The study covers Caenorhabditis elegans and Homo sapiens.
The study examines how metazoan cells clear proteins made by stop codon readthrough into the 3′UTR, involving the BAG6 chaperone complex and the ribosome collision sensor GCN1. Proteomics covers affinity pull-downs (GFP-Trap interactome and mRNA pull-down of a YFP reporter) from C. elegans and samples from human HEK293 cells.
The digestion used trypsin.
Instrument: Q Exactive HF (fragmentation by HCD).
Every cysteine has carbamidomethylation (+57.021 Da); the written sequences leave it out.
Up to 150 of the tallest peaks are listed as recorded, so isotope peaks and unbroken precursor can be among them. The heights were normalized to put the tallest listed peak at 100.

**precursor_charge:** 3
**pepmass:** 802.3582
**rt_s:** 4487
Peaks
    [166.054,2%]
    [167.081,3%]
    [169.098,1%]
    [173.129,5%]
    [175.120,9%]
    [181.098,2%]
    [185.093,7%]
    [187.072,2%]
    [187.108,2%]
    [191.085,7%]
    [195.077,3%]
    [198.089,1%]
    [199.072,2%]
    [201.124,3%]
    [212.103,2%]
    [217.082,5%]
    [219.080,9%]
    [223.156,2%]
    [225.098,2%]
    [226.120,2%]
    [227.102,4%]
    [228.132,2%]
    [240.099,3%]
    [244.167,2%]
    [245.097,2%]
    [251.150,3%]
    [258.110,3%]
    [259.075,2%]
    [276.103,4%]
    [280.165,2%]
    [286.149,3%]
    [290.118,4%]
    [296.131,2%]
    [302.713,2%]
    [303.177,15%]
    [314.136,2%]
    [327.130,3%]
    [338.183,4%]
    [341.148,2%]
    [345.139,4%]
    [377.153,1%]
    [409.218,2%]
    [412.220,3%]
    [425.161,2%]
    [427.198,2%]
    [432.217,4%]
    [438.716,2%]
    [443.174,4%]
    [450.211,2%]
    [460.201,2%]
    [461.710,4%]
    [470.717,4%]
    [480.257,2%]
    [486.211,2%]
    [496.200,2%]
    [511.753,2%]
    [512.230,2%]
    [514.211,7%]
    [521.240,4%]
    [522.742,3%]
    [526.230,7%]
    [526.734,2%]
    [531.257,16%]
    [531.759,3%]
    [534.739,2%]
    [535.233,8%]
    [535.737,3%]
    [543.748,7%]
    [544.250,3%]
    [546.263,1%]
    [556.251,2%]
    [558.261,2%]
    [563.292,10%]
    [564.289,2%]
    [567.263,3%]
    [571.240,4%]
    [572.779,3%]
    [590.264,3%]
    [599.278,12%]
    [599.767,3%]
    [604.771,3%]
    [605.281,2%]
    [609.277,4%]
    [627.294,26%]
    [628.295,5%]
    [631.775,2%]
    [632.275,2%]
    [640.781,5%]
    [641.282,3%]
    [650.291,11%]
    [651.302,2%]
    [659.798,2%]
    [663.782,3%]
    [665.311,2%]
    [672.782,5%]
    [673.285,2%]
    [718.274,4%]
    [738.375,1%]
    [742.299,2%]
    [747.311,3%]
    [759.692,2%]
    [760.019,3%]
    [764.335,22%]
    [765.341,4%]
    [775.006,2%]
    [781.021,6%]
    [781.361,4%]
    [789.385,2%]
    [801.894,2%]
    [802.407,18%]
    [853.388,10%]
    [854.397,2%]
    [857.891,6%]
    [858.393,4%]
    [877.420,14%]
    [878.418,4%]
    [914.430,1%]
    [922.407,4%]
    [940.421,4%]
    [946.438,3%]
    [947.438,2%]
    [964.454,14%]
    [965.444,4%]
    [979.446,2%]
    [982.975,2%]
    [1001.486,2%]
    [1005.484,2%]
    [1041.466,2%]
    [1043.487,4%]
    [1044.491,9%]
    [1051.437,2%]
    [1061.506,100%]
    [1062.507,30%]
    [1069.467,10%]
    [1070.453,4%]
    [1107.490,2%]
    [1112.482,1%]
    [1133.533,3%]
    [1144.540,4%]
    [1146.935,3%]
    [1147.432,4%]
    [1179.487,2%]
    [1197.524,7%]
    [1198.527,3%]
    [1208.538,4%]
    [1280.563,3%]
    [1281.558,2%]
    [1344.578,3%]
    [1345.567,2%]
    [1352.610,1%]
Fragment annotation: 175.120 is y1, 303.177 is y2, 432.217 is y3, 650.291 is y5, 764.335 is y6, 877.420 is y7, 964.454 is y8, 1061.506 is y9, 531.257 is y9^2, 1208.538 is y10, 604.771 is y10^2, 946.438 is y16^2, 219.080 is b2, 290.118 is b3, 377.153 is b4, 514.211 is b5, 627.294 is b6, 853.388 is b8, 427.198 is b8^2, 940.421 is b9, 470.717 is b9^2, 1069.467 is b10, 535.233 is b10^2, 1197.524 is b11, 672.782 is b12^2, 286.149 is y2-NH3, 632.275 is y5-H2O, 747.311 is y6-NH3, 1043.487 is y9-H2O, 1044.491 is y9-NH3, 522.742 is y9-NH3^2, 1144.540 is y10-CH4SO, 572.779 is y10-CH4SO^2, 659.798 is y11-H2O^2, 914.430 is y16-CH4SO^2, 226.120 is b3-CH4SO, 450.211 is b5-CH4SO, 496.200 is b5-H2O, 563.292 is b6-CH4SO, 609.277 is b6-H2O, 789.385 is b8-CH4SO, 922.407 is b9-H2O, 461.710 is b9-H2O^2, 526.230 is b10-H2O^2, 590.264 is b11-H2O^2, 1280.563 is b12-CH4SO, 663.782 is b12-H2O^2, 191.085 is a2, 486.211 is a5, 1041.466 is a10, 781.021 is p-CH4SO^3, 167.081 is internal-PS-H2O, 173.129 is internal-SL-CO, 185.093 is internal-PS, 199.072 is internal-ES-H2O, 201.124 is internal-SL, 217.082 is internal-ES, 223.156 is internal-HL-CO, 225.098 is internal-SH, 227.102 is internal-PE, 228.132 is internal-LN, 240.099 is internal-EQ-H2O, 245.097 is internal-M(ox)P, 251.150 is internal-HL, 258.110 is internal-EQ, 276.103 is internal-QM(ox), 314.136 is internal-PES, 327.130 is internal-SEQ-H2O, 338.183 is internal-SHL, 345.139 is internal-SEQ, 409.218 is internal-ASHL, 412.220 is internal-PSLN, 443.174 is internal-PESE, 571.240 is internal-PESEQ, 718.274 is internal-PESEQM(ox), 526.734 is b10-H2O^2 13C, 531.759 is y9^2 13C, 535.737 is b10^2 13C, 628.295 is b6 13C, 673.285 is b12^2 13C, 765.341 is y6 13C, 781.361 is p-CH4SO^3 13C, 854.397 is b8 13C, 878.418 is y7 13C, 1062.507 is y9 13C, 1198.527 is b11 13C, 1281.558 is b12-CH4SO 13C
Ranked matches:
#1 M(ox)AASHLPESEQM(ox)PSLNSMEQR (0.99)
Modifications: oxidation on M1 and oxidation on M12
Elemental formula: C96H157N29O37S3
Monoisotopic mass: 2404.0457 Da
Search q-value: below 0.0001
Taxon: Caenorhabditis elegans
Order not shown by the fragments: M1-A2, P7-E8, S17-M18